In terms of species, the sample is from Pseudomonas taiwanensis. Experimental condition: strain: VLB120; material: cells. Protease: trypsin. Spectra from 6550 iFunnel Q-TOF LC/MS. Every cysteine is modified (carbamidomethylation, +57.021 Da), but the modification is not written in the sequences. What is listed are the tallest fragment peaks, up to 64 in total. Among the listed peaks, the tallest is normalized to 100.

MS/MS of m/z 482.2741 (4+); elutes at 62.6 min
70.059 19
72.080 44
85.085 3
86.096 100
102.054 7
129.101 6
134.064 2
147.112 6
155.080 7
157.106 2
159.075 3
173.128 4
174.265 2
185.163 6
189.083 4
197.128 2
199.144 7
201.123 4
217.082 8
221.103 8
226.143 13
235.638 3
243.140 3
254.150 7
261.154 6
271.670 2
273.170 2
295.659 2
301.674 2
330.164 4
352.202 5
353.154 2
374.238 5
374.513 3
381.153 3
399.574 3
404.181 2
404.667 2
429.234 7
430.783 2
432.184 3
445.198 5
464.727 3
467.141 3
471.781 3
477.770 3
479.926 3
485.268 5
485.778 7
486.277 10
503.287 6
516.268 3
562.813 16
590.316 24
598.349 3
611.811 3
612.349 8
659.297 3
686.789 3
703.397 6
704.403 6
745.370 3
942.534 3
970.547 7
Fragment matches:
147.11 → y1 +K
261.15 → y2 +N
374.24 → y3 +I
503.29 → y4 +E
590.32 → y5 +S
295.66 → y5 2+
703.40 → y6 +L
352.20 → y6 2+
429.23 → b7 2+
970.55 → b8 +I
485.78 → b8 2+
562.81 → b10 2+ +PG
612.35 → b11 2+ +V
129.10 → y1-H2O
485.27 → y4-H2O
243.14 → y4-H2O 2+
477.77 → precursor-H2O 4+
155.08 → internal PG
173.13 → internal LS-CO
201.12 → internal LS
217.08 → internal SE
254.15 → internal PGV
330.16 → internal LSE
381.15 → internal HEN
72.08 → immonium V
86.10 → immonium L/I
102.05 → immonium E
Peptide candidates:
- LLHIHENIPGVLSEINK: confident
Mods: none; Molecular formula: C87H144N24O25; Calculated monoisotopic mass: 1925.0734 Da; Error: -3.2 ppm; Explained intensity: 67%; Protein match: D-3-phosphoglycerate dehydrogenase (serA, A0A7L9GJQ3); Organism: Pseudomonas taiwanensis; Measured neutral mass: 1925.067 Da